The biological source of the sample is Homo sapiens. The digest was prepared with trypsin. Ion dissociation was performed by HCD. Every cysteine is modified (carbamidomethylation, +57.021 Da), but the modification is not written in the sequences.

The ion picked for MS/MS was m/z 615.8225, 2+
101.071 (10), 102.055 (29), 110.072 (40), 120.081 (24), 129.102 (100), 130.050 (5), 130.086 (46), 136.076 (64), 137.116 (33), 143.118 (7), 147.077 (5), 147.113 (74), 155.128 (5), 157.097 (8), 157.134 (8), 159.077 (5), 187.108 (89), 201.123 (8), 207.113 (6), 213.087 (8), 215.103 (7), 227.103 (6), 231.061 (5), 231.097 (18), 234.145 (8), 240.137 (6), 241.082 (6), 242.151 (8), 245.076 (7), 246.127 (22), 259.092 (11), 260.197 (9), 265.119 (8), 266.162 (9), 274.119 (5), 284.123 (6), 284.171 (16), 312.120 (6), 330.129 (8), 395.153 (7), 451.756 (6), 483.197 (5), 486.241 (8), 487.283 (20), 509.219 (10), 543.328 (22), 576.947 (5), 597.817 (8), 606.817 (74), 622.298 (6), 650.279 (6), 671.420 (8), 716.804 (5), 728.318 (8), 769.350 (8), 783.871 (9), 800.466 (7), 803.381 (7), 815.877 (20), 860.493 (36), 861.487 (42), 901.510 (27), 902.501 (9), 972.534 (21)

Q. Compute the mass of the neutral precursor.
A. 1229.630 Da, which is the difference m/z − 1.00728 multiplied by 2.

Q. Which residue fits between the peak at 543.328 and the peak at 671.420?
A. The two peaks differ by 128.092; this matches lysine (K), residue mass 128.095.

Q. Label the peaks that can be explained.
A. y_1-H2O = 129.102, p-H2O^2+ = 606.817, y_1 = 147.113, y_1-NH3 = 130.086, a_1 = 102.055, y_7 = 901.510, y_4 = 543.328, a_2 = 231.097, b_2 = 259.092, y_2 = 260.197, b_3 = 330.129, y_5 = 671.420, y_6 = 800.466, b_2-H2O = 241.082, b_3-H2O = 312.120

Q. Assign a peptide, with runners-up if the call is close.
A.
1) EEATEKPWLK: 0.99

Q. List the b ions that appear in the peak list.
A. b2 and b3.

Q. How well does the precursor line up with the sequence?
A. Theory gives m/z 615.8219; the error is then +1.0 ppm.